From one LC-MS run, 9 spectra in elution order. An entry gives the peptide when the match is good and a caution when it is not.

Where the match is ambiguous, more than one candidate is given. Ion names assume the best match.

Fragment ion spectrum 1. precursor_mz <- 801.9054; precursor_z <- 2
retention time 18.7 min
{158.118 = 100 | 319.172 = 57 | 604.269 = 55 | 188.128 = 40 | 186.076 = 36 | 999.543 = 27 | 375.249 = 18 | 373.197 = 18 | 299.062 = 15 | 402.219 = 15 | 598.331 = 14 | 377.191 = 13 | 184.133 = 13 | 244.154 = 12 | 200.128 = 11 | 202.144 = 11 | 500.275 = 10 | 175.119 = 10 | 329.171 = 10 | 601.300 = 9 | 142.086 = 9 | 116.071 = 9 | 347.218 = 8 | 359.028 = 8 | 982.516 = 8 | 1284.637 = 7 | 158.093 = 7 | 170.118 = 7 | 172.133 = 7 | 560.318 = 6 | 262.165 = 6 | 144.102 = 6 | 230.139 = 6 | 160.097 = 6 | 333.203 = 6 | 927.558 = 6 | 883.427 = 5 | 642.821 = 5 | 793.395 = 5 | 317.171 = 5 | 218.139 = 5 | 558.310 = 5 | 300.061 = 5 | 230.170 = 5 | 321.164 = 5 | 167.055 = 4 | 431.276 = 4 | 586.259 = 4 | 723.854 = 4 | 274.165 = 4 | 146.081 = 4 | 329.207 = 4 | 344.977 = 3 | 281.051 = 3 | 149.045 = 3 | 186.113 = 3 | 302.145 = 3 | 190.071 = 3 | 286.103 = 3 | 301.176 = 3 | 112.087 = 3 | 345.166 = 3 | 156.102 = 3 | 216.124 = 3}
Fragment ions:
175.119	y1 +R
319.172	y3 +SG
604.269	y6 +P(+15.99)GD
601.300	y12^2+
402.219	b2 +(+229.16)-GD
558.310	b4 +VG
999.543	b8
500.275	b8^2+
1284.637	b11 +P(+15.99)GD
642.821	b11^2+
158.093	y1-NH3
302.145	y3-NH3
586.259	y6-H2O
982.516	b8-NH3
793.395	parent-NH3^2+
286.103	internal-GDP(+15.99)
112.087	immonium R-NH3
230.170	cleaved tag
Leading candidate: (+229.16)-GDVGIRGDP(+15.99)GDSGR
Probability correct: 40%

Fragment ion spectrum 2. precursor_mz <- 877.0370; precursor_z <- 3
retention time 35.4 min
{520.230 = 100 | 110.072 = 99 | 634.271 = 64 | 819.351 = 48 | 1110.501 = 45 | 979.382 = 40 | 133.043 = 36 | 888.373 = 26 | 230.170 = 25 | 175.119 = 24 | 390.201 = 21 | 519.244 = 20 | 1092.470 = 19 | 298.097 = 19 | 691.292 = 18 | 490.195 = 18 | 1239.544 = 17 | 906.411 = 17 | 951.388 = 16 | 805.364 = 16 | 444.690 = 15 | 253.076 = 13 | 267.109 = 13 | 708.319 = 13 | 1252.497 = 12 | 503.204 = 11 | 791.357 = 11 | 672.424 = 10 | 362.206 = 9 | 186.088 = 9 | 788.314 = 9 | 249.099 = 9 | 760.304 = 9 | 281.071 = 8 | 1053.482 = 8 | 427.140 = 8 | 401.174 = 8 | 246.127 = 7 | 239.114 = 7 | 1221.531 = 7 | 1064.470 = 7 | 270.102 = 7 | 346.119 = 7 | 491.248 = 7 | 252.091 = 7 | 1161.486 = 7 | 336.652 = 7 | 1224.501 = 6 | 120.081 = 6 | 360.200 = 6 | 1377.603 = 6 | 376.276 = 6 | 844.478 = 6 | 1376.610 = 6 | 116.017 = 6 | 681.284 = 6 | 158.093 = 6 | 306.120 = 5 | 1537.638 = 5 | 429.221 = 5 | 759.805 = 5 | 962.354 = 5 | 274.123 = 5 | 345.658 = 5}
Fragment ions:
175.119	y1 +R
360.200	y3 +GQ
520.230	y4 +C(+57.02)
805.364	y7 +GLD
906.411	y8 +T
1053.482	y9 +F
1110.501	y10 +G
1239.544	y11 +E
1376.610	y12 +H
390.201	b1 +(+229.16)-C(+57.02)
519.244	b2 +E
634.271	b3 +D
691.292	b4 +G
819.351	b5 +Q
979.382	b6 +C(+57.02)
1092.470	b7 +I
1252.497	b8 +C(+57.02)
759.805	b10^2+ +HE
788.314	b11^2+ +G
158.093	y1-NH3
503.204	y4-NH3
1221.531	y11-H2O
760.304	y13-NH3^2+
962.354	b6-NH3
362.206	a1
491.248	a2
791.357	a5
951.388	a6
1064.470	a7
1224.501	a8
186.088	internal-GQ
239.114	internal-HE-CO
246.127	internal-C(+57.02)I-CO
249.099	internal-HE-H2O
267.109	internal-HE
270.102	internal-C(+57.02)H-CO
274.123	internal-C(+57.02)I
298.097	internal-C(+57.02)H
346.119	internal-GQC(+57.02)
427.140	internal-C(+57.02)HE
110.072	immonium H
120.081	immonium F
133.043	immonium C(cam)
230.170	cleaved tag
1377.603	y12 isotope
Leading candidate: (+229.16)-C(+57.02)EDGQC(+57.02)IC(+57.02)HEGFTGLDC(+57.02)GQR picked at isotope +1
Probability correct: 99%
Modified residues: a TMT 6/10/11-plex tag on the N-terminus, carbamidomethylation on C1, carbamidomethylation on C6, carbamidomethylation on C8 and carbamidomethylation on C17
Elemental formula: C101[13C]4H163N32[15N]O38S4
Theoretical neutral mass: 2627.0824 Da
Bonds covered: 16 of 19
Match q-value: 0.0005
Protein's organism: Mus musculus
Order taken from the database: G14-D16, G18-Q19

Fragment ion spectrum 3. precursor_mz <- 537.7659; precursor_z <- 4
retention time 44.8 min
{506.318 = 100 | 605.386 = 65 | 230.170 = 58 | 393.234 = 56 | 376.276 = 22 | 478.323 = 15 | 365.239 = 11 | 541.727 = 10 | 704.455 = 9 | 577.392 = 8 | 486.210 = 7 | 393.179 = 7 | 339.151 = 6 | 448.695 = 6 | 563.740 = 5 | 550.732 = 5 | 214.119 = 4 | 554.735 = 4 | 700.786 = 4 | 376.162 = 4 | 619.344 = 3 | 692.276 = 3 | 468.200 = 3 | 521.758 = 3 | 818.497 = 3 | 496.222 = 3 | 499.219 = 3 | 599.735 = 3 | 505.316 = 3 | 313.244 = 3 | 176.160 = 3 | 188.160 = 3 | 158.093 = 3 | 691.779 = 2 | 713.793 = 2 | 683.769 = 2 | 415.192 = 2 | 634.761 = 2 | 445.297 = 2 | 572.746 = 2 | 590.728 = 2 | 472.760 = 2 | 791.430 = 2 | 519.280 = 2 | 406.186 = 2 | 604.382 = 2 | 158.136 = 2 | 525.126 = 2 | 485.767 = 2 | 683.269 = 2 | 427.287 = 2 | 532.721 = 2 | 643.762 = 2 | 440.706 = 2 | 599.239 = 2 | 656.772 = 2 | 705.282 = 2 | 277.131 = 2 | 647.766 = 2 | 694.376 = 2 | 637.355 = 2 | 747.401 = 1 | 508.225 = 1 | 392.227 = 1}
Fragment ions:
376.276	y1 +K(+229.16)
637.355	y3 +TC(+57.02)
694.376	y4 +G
791.430	y5 +P
508.225	y7^2+ +GE(+37.95)
572.746	y8^2+ +E
393.234	b1 +(+229.16)-Y
506.318	b2 +L
605.386	b3 +V
704.455	b4 +V
818.497	b5 +N
519.280	y2-NH3
619.344	y3-H2O
499.219	y7-H2O^2+
563.740	y8-H2O^2+
656.772	y10-H2O^2+
713.793	y11-H2O^2+
365.239	a1
478.323	a2
577.392	a3
214.119	internal-VN
230.170	cleaved tag
Leading candidate: (+229.16)-YLVVNADEGEPGTC(+57.02)K(+229.16) and a calcium ion in place of two protons (+37.947 Da), position not fixed by the fragments
Probability correct: 90%
Protein's organism: Mus musculus

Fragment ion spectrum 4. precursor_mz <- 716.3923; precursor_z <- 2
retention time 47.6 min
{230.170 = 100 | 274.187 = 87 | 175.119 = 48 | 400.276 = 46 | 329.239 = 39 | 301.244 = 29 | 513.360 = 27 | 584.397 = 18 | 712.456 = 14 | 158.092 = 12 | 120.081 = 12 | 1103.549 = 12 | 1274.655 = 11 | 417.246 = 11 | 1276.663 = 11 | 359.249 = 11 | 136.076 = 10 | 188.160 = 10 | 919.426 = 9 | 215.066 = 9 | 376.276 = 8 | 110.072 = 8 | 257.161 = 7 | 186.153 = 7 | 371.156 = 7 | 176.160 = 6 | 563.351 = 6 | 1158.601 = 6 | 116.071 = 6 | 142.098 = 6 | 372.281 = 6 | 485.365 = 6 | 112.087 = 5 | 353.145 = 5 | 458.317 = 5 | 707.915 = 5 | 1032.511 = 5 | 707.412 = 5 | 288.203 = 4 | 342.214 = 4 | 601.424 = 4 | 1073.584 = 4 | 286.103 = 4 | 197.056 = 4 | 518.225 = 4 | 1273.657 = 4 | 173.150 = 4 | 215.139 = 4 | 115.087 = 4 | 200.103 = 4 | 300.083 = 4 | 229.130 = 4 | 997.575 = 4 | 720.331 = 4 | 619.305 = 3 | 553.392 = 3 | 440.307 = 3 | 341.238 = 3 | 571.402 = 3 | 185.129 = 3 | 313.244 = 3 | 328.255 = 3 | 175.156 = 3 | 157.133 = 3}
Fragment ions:
175.119	y1 +R
274.187	y2 +V
720.331	y6
919.426	y8 +AQ
1032.511	y9 +I
1103.549	y10 +A
329.239	b1 +(+229.16)-V
400.276	b2 +A
513.360	b3 +I
584.397	b4 +A
712.456	b5 +Q
1158.601	b9
158.092	y1-NH3
257.161	y2-NH3
301.244	a1
372.281	a2
485.365	a3
157.133	internal-AI-CO
185.129	internal-AI
200.103	internal-AQ
300.083	internal-SD(-18.01)D
112.087	immonium R-NH3
120.081	immonium F
230.170	cleaved tag
Leading candidate: (+229.16)-VAIAQFSD(-18.01)DVR
Probability correct: 40%
Other candidates: (+229.16)-VAIAQFSDD(-18.01)VR (confidence 40%); (+229.16)-VAIAQFS(-18.01)DDVR (confidence 10%)
Same sequence; the site is what is uncertain.
Protein's organism: Mus musculus

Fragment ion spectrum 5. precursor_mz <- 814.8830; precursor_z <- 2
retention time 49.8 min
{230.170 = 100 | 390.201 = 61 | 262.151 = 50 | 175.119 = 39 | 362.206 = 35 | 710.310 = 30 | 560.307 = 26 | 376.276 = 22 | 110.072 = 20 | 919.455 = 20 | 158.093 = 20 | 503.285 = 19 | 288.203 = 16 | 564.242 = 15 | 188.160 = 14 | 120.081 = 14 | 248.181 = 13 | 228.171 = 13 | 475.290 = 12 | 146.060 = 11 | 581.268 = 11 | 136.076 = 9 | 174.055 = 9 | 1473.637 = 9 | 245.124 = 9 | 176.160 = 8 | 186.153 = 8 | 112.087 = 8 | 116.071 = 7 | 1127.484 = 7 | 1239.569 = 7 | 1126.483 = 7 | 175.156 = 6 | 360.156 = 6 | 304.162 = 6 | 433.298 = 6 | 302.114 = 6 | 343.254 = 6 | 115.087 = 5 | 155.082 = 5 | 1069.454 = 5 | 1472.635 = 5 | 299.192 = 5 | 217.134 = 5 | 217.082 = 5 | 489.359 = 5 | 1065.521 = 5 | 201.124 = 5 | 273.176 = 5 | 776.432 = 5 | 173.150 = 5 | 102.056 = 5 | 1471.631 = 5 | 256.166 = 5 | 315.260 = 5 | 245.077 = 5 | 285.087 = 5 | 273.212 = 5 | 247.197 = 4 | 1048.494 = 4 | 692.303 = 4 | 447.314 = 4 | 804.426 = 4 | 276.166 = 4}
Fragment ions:
175.119	y1 +R
262.151	y2 +S
581.268	y4 +W(+3.99)E
710.310	y5 +E
1069.454	y8 +PFD
1126.483	y9 +G
1239.569	y10 +L
390.201	b1 +(+229.16)-C(+57.02)
503.285	b2 +L
560.307	b3 +G
804.426	b5 +PF
919.455	b6 +D
1048.494	b7 +E
158.093	y1-NH3
245.124	y2-NH3
564.242	y4-NH3
692.303	y5-H2O
362.206	a1
475.290	a2
776.432	a5
155.082	internal-GP
217.082	internal-ES
245.077	internal-DE
360.156	internal-PFD
102.056	immonium E
112.087	immonium R-NH3
120.081	immonium F
230.170	cleaved tag
1127.484	y9 isotope
Leading candidate: (+229.16)-C(+57.02)LGPFDEW(+3.99)ESR
Probability correct: 90%
Modified residues: a TMT 6/10/11-plex tag on the N-terminus, carbamidomethylation on C1 and oxidation to kynurenine on W8
Elemental formula: C68[13C]4H106N17[15N]O23S
Theoretical neutral mass: 1627.7503 Da
Bonds covered: 8 of 10
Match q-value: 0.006
Protein's organism: Mus musculus
Order taken from the database: P4-F5, W8-E9

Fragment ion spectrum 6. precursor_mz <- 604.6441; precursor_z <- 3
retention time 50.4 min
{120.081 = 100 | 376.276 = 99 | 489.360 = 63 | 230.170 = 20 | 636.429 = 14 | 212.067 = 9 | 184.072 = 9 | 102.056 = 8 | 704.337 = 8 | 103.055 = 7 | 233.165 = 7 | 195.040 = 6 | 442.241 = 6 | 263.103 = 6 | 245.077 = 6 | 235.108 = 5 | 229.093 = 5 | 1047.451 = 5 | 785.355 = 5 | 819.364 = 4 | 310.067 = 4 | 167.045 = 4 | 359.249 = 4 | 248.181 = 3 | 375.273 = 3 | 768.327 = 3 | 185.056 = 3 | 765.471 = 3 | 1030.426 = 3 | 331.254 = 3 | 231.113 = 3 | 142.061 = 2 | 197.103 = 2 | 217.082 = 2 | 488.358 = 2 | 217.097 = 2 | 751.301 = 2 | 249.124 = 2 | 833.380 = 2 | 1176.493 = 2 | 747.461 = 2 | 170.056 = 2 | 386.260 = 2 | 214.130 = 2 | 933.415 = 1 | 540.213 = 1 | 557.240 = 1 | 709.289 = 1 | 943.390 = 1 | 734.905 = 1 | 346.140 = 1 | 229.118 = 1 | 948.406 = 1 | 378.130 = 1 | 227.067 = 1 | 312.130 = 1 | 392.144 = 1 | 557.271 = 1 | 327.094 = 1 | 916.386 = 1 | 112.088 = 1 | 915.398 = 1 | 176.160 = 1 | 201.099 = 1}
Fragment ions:
376.276	y1 +K(+229.16)
489.360	y2 +L
636.429	y3 +F
765.471	y4 +E
734.905	y10^2+
229.093	b2 +NN
557.240	b5 +DGR
785.355	b7 +ID
1047.451	b9 +FD
1176.493	b10 +E
359.249	y1-NH3
747.461	y4-H2O
212.067	b2-NH3
327.094	b3-NH3
540.213	b5-NH3
768.327	b7-NH3
915.398	b8-NH3
1030.426	b9-NH3
201.099	a2
214.130	internal-GR
217.082	internal-DE-CO
227.067	internal-DE-H2O
229.118	internal-ID
235.108	internal-DF-CO
245.077	internal-DE
263.103	internal-DF
378.130	internal-DFD
392.144	internal-FDE
442.241	internal-DGRI
102.056	immonium E
112.088	immonium R-NH3
120.081	immonium F
230.170	cleaved tag
Leading candidate: NNDGRIDFDEFLK(+229.16)
Probability correct: 99%
Modified residues: a TMT 6/10/11-plex tag on K13
Elemental formula: C77[13C]4H123N20[15N]O26
Theoretical neutral mass: 1810.9053 Da
Bonds covered: 8 of 12
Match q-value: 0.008
Protein's organism: Mus musculus
Order taken from the database: G4-R5, I6-D7, F8-D9

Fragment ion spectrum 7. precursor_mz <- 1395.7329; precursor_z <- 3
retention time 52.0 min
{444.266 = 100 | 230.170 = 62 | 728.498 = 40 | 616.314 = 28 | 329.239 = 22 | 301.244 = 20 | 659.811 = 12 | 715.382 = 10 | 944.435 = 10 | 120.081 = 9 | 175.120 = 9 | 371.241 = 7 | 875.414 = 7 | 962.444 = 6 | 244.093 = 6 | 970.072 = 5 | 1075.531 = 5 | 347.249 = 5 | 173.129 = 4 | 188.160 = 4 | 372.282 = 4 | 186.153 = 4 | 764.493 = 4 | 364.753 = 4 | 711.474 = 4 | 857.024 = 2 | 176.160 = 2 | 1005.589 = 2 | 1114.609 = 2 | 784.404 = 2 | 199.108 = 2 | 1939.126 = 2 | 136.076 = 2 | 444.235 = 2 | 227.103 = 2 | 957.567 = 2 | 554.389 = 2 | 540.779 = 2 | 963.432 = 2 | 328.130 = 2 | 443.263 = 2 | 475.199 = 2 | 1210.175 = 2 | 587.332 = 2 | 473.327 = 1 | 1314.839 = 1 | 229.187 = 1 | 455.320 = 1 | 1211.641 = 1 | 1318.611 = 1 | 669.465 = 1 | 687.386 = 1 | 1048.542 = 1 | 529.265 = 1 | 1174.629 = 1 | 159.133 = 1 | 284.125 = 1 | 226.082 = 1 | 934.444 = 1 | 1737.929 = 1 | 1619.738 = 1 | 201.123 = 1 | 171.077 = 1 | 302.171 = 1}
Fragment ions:
175.120	y1 +R
371.241	y3 +PV
728.498	y4 +K(+229.16)
364.753	y4^2+
957.567	y6 +ND
1314.839	y7 +K(+229.16)
857.024	y11^2+
1939.126	y13 +PE
970.072	y13^2+
1005.589	y14^2+ +A
329.239	b1 +(+229.16)-V
444.266	b2 +D
616.314	b4 +GD
715.382	b5 +V
875.414	b6 +C(+57.02)
962.444	b7 +S
1075.531	b8 +L
1318.611	b10 +NE
711.474	y4-NH3
944.435	b7-H2O
301.244	a1
687.386	a5
173.129	internal-SL-CO
199.108	internal-PE-CO
201.123	internal-SL
226.082	internal-NE-H2O
227.103	internal-PE
244.093	internal-NE
284.125	internal-PEG
302.171	internal-SIT
455.320	internal-K(+229.16)P
475.199	internal-C(+57.02)SLN
554.389	internal-K(+229.16)PV
587.332	internal-K(+229.16)ND
120.081	immonium F
136.076	immonium Y
230.170	cleaved tag
Leading candidate: (+229.16)-VDGDVC(+57.02)SLNEFSITGSTYAPEGEVLK(+229.16)NDK(+229.16)PVR picked at isotope +1
Probability correct: 99%
Modified residues: a TMT 6/10/11-plex tag on the N-terminus, carbamidomethylation on C6, a TMT 6/10/11-plex tag on K26 and a TMT 6/10/11-plex tag on K29
Elemental formula: C174[13C]12H298N43[15N]3O60S
Theoretical neutral mass: 4183.1716 Da
Bonds covered: 16 of 31
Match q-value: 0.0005
Protein's organism: Mus musculus
Order taken from the database: G3-D4, N9-E10, F11-Y18, P20-E21, G22-L25, N27-D28, P30-V31

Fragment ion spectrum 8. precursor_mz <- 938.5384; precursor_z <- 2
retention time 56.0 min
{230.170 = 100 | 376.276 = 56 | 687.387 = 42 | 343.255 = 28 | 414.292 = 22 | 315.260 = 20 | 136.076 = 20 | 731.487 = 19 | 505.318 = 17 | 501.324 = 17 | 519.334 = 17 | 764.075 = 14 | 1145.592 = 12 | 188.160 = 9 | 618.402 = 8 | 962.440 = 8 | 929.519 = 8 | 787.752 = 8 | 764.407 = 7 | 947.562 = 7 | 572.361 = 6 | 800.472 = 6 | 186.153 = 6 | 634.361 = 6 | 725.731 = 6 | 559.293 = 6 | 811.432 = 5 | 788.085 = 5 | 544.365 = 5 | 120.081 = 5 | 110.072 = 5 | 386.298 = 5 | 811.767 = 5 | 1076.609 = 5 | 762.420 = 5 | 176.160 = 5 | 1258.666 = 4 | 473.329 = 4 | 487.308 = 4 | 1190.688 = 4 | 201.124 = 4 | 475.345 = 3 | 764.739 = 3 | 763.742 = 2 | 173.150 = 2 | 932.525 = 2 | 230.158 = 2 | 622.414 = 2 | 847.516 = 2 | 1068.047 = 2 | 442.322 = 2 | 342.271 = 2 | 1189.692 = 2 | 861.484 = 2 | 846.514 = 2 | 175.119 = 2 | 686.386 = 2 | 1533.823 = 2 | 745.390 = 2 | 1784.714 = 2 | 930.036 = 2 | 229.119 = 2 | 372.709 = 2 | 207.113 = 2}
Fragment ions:
376.276	y1 +K(+229.16)
505.318	y2 +E
618.402	y3 +L
731.487	y4 +L
846.514	y5 +D
947.562	y6 +T
1076.609	y7 +E
1189.692	y8 +I
1533.823	y12
343.255	b1 +(+229.16)-L
414.292	b2 +A
501.324	b3 +S
572.361	b4 +A
687.387	b5 +D
800.472	b6 +I
929.519	b7 +E
1145.592	b9 +TD
1258.666	b10 +L
487.308	y2-H2O
315.260	a1
386.298	a2
473.329	a3
544.365	a4
201.124	internal-DI-CO
229.119	internal-DI
230.170	cleaved tag
847.516	y5 isotope
Leading candidate: (+229.16)-LASADIETDLLEK(+229.16)
Probability correct: 75%

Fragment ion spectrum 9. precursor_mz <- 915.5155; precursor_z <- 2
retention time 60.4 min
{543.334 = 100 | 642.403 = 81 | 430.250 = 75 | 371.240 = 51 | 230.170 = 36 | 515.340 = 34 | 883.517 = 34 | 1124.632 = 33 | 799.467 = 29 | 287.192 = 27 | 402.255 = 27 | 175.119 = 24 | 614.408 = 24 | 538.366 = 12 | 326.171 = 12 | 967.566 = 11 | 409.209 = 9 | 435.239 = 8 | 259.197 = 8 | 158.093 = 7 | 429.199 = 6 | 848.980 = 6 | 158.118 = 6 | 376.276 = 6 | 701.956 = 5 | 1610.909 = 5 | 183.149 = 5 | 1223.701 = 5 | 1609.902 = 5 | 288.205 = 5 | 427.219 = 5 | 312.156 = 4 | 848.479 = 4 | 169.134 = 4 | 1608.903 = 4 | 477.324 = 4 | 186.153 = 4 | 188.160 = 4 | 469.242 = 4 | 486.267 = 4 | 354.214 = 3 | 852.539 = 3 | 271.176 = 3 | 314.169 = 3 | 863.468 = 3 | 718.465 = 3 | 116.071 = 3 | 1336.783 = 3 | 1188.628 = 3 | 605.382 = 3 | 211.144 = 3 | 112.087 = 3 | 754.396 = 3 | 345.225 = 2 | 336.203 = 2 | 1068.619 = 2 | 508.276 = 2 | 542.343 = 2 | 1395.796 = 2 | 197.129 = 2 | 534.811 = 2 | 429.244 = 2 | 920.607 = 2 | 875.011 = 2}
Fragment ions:
175.119	y1 +R
288.205	y2 +L
435.239	y3 +M(+15.99)
863.468	y7
1188.628	y10 +PLD
287.192	b1 +(+229.16)-G
430.250	b2 +E(+14.02)
543.334	b3 +L
642.403	b4 +V
852.539	b6 +PL
967.566	b7 +D
1068.619	b8 +T
1395.796	b11 +VLD
158.093	y1-NH3
271.176	y2-NH3
371.240	y3-CH4SO
486.267	y4-CH4SO
799.467	y7-CH4SO
1124.632	y10-CH4SO
1223.701	y11-CH4SO
1336.783	y12-CH4SO
259.197	a1
402.255	a2
515.340	a3
614.408	a4
883.517	parent-CH4SO^2+
169.134	internal-VP-CO
183.149	internal-PL-CO
197.129	internal-VP
211.144	internal-PL
326.171	internal-PLD
427.219	internal-PLDT
112.087	immonium R-NH3
230.170	cleaved tag
Leading candidate: (+229.16)-GE(+14.02)LVPLDTVLDM(+15.99)LR
Probability correct: 90%
Modified residues: a TMT 6/10/11-plex tag on the N-terminus, methylation on E2 and oxidation on M12
Elemental formula: C78[13C]4H141N18[15N]O25S
Theoretical neutral mass: 1829.0171 Da
Bonds covered: 10 of 13
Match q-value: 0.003
Protein's organism: Mus musculus
Order taken from the database: P5-L6, V9-D11

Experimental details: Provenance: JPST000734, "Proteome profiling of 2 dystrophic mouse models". The sample was prepared from Mus musculus. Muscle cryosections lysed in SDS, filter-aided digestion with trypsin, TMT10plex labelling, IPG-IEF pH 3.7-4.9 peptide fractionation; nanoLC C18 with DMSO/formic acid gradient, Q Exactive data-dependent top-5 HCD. The sample: strain: C57BL/6 background; material: tibialis anterior muscle; health: mixed: healthy and Duchenne muscular dystrophy models; time: 16 weeks of age; multiplexed genotypes: wild type, mdx, mdx52 (3 mice each); fraction: IEF fraction 29. The digest was prepared with trypsin. The mass spectrometer used was Q Exactive, with HCD as the fragmentation method.